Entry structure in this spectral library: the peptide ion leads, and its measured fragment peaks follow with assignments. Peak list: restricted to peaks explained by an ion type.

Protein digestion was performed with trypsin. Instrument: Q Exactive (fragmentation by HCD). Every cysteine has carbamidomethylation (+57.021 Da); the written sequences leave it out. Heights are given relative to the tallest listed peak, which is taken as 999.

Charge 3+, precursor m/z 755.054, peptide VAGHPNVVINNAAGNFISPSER
575.280 | 999 y5; 688.364 | 836 y6; 1006.496 | 782 y9;
1077.534 | 677 y10; 774.426 | 569 b8; 175.119 | 468 y1;
488.247 | 445 y4; 558.305 | 445 b11^2; 120.081 | 428 imm F;
887.514 | 393 b9; 593.821 | 375 b12^2; 835.433 | 340 y7;
110.072 | 337 imm H; 675.360 | 289 b7; 949.474 | 266 y8;
1001.551 | 231 b10; 788.407 | 221 b16^2; 365.193 | 208 b4;
229.094 | 173 internal NN; 989.470 | 169 y9-NH3; 371.167 | 164 internal NNAA;
1060.502 | 153 y10-NH3; 337.197 | 125 a4; 228.135 | 122 b3;
300.131 | 117 internal NNA; 549.789 | 106 b11-NH3^2; 501.281 | 100 b10^2;
1148.570 | 94 y11; 1186.633 | 94 b12; 647.365 | 85 a7;
319.141 | 80 internal GNF
Probability: 0.99

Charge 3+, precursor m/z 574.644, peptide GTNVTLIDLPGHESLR
795.411 | 999 y7; 398.209 | 336 y7^2; 1023.523 | 324 y9;
187.144 | 253 internal TL-CO; 215.140 | 239 internal TL; 273.119 | 207 b3;
255.109 | 205 b3-H2O; 186.124 | 200 internal NV-CO; 454.752 | 166 y8^2;
1136.609 | 162 y10; 908.497 | 156 y8; 342.203 | 147 internal LID;
568.806 | 141 y10^2; 698.357 | 140 y6; 141.066 | 138 b2-H2O;
443.251 | 133 internal TLID; 675.872 | 106 y12^2; 344.193 | 104 a4;
131.082 | 94 a2; 159.077 | 94 b2; 625.348 | 77 y11^2;
199.181 | 71 internal LI-CO; 214.119 | 70 internal NV; 201.123 | 67 internal VT;
229.119 | 64 internal ID; 175.120 | 61 y1; 504.276 | 57 y4;
512.267 | 56 y9^2; 321.173 | 55 y5^2; 372.190 | 53 b4;
375.236 | 51 y3; 641.338 | 47 y5; 297.156 | 45 internal TNV-H2O;
227.177 | 33 internal LI; 315.167 | 31 internal TNV; 568.312 | 30 b6-H2O;
110.072 | 30 imm H; 245.125 | 27 a3; 216.098 | 27 internal TN;
198.088 | 27 internal TN-H2O; 328.225 | 25 internal TLI; 778.389 | 15 y7-NH3;
473.236 | 14 b5
Probability: 0.99

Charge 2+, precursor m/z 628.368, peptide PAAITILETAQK
240.134 | 999 b3; 169.097 | 698 b2; 215.139 | 696 internal IT;
903.517 | 623 y8; 141.102 | 431 a2; 243.134 | 396 internal LE;
1087.637 | 295 y10; 325.224 | 293 a4; 689.383 | 267 y6;
447.257 | 214 y4; 147.113 | 207 y1; 1016.600 | 197 y9;
576.299 | 180 y5; 129.102 | 179 y1-H2O; 802.468 | 179 y7;
1158.680 | 178 y11; 353.219 | 153 b4; 619.860 | 148 precursor-NH3^2;
346.210 | 122 y3; 436.255 | 111 b5-H2O; 130.087 | 99 y1-NH3;
454.269 | 96 b5; 101.071 | 93 imm Q; 102.056 | 87 imm E;
258.142 | 80 y2-NH3; 275.172 | 71 y2; 187.144 | 70 internal IT-CO;
197.128 | 70 internal IT-H2O; 549.341 | 63 b6-H2O
Probability: 0.99